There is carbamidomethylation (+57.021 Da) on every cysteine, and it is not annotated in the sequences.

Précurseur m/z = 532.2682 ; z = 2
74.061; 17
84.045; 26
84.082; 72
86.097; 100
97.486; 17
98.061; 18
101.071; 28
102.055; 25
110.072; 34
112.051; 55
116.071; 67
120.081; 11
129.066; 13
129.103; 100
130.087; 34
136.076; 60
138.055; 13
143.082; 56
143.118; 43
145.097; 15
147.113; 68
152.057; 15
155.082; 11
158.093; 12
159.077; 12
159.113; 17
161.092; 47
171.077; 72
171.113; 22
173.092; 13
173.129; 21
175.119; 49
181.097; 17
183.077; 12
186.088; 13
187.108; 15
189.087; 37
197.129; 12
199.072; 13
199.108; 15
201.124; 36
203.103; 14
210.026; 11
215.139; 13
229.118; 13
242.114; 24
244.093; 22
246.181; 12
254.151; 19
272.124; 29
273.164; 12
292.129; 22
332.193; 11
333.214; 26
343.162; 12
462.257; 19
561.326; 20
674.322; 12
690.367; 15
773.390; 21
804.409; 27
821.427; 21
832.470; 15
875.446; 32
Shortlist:
1. STANEVESVK (prob. 0.99)
Modifications: none | Matched intensity: 39% | Observed mass: 1062.522 Da
Labelled peaks:
129.103: y1-H2O
84.082: K-NH3 immonium
171.077: b2-H2O
147.113: y1
161.092: a2
189.087: b2
130.087: y1-NH3
875.446: y8
804.409: y7
84.045: E-H2O immonium
333.214: y3
102.055: E immonium
242.114: b3-H2O
561.326: y5
462.257: y4
74.061: T immonium
690.367: y6
343.162: int NEV
246.181: y2

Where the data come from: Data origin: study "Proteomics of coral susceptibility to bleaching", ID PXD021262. The sample: organism: Montipora capitata; material: coral tissue and skeletal matrix. The protease here was trypsin. The measurements used Q Exactive as the mass spectrometer and HCD for fragmentation.